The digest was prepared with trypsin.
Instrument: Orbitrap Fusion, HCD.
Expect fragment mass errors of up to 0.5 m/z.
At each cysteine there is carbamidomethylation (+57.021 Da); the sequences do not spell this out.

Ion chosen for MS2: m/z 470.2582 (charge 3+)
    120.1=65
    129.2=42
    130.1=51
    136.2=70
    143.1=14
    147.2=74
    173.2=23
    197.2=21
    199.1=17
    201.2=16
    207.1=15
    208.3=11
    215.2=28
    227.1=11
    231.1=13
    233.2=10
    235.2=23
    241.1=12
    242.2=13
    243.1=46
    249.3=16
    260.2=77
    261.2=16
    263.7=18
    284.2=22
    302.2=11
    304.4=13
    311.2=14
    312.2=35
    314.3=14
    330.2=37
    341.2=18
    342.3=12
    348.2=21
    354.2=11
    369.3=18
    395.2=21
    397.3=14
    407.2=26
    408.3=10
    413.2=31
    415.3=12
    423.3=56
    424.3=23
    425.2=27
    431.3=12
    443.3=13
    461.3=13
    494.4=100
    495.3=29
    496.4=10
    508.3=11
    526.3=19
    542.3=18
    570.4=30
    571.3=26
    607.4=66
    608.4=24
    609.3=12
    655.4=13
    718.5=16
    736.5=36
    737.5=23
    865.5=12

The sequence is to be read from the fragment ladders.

Since the precursor at m/z 470.2582 has charge 3+, its neutral mass is 1407.753 Da.

y series, read from the C-terminus, starting from water plus a proton (19.018):
y1 147.2: +128.2 = K/Q
y2 260.2: +113.0 = L/I
y3 423.3: +163.1 = Y
y4 494.4: +71.1 = A
y5 607.4: +113.0 = L/I
y6 736.5: +129.1 = E
y7 865.5: +129.0 = E
Between the last y ion and the whole peptide (MH+): 543.3 = unidentified residues

b fragments, read from the N-terminus, starting with one proton (1.007):
b2 243.1: +242.1 = a gap that fits E + L/I, or K/Q + N (order open)
b3 330.2: +87.1 = S
b4 443.3: +113.1 = L/I

b 443.3 plus y 865.5 differs from the neutral mass plus two protons by 101.0 = T

What the steps support is [gap 242.1]SLTEELAYL(K/Q); they leave the rest open. Each L may be isoleucine.

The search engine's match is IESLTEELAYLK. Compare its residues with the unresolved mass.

IE accounts for the 242.1 gap (calc. 242.127).
The whole peptide comes to 1407.750 Da, against 1407.753 measured.

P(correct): 99%
Assignments: y4 494.4, y2 260.2, y1 147.2, imm(Y) 136.2, y5 607.4, y3 423.3, b2 243.1, y1-H2O 129.2, b3 330.2, y6 736.5, b3-H2O 312.2, y4 iso1 495.3, a2 215.2, b4-H2O 425.2, y5 iso1 608.4, b5-H2O 526.3, b4 443.3, b6-H2O 655.4, y5++ 304.4, y2-H2O 242.2, a4 415.3, y7 865.5, a3 302.2